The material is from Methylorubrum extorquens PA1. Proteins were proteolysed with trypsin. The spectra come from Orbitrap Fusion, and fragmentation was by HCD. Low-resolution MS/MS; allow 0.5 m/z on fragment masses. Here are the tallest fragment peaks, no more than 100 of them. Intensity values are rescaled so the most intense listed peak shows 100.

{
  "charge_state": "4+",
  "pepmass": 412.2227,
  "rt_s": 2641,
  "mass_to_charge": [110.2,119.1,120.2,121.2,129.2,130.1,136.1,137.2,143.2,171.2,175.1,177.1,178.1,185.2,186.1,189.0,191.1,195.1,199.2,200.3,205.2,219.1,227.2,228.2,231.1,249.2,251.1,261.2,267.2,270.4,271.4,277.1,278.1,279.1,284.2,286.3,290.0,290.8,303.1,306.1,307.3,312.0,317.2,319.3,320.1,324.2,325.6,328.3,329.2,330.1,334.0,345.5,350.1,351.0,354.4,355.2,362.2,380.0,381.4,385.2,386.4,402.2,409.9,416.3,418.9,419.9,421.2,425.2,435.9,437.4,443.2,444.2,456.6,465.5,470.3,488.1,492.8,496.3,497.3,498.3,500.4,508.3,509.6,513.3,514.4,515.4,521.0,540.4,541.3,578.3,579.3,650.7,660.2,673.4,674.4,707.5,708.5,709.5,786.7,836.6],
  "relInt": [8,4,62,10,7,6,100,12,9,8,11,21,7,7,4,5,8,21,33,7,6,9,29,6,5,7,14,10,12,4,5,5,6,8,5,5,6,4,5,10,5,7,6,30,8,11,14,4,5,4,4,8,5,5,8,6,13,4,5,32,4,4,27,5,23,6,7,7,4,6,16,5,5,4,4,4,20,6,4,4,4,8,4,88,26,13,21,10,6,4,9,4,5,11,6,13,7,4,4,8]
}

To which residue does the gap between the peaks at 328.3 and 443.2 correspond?
Spacing 114.9 -> aspartate (D), residue mass 115.0.

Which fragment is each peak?
y2 at 303.1, y3 at 416.3, y4 at 513.3, y6 at 707.5, y7^2 at 418.9, y9^2 at 521.0, b2 at 227.2, b3 at 328.3, b4 at 443.2, y7-18^2 at 409.9, a2 at 199.2, imm H at 110.2, imm F at 120.2, imm Y at 136.1, b4 isotope at 444.2, y4 isotope at 514.4, y6 isotope at 708.5

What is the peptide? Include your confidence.
1. LLTDYGFEGHPLRK - 99%